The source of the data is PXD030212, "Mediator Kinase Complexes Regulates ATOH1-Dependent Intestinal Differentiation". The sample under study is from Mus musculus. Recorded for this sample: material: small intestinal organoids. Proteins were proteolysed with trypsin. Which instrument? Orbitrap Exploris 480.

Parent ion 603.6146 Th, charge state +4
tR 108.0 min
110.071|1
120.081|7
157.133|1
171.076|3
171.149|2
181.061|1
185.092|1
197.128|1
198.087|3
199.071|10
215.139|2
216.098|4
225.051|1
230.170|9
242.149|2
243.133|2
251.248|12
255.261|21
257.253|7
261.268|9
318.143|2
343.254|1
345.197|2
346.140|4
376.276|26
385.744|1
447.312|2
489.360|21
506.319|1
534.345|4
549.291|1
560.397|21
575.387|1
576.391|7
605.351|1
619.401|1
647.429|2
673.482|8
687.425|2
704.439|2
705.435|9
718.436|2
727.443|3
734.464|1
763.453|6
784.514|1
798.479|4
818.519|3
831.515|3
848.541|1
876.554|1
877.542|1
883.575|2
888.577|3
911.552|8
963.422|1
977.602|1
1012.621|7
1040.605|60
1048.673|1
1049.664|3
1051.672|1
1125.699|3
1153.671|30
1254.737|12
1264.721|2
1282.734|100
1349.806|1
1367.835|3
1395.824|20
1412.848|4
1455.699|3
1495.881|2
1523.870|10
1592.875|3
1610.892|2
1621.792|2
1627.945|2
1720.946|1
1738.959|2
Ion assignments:
| m/z | ion |
|---|---|
| 376.276 | y1 |
| 489.360 | y2 |
| 560.397 | y3 |
| 673.482 | y4 |
| 888.577 | y6 |
| 727.443 | b4 |
| 798.479 | b5 |
| 911.552 | b6 |
| 1040.605 | b7 |
| 1282.734 | b9 |
| 1395.824 | b10 |
| 1523.870 | b11 |
| 1610.892 | b12 |
| 1738.959 | b13 |
| 784.514 | y5-17 |
| 242.149 | b2-17^2 |
| 1264.721 | b9-18 |
| 1592.875 | b12-18 |
| 1720.946 | b13-18 |
| 1254.737 | a9 |
| 1495.881 | a11 |
| 198.087 | int. QS-18 |
| 215.139 | int. LE-28 |
| 216.098 | int. QS |
| 243.133 | int. LE |
| 230.170 | cleaved tag |
Assignment: (+229.16)-RNVQALEIELQSQLALK(+229.16)
Confidence in the match: 99%
Mods: a TMT 6/10/11-plex tag on the N-terminus and a TMT 6/10/11-plex tag on K17; Monoisotopic mass: 2410.4313 Da; Bond coverage: 12 of 16; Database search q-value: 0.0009; Protein: Keratin, type I cytoskeletal 10 (KRT10, P13645); Location: 370-386; Taxon: Homo sapiens; Order taken from the database: R1-Q4, I8-E9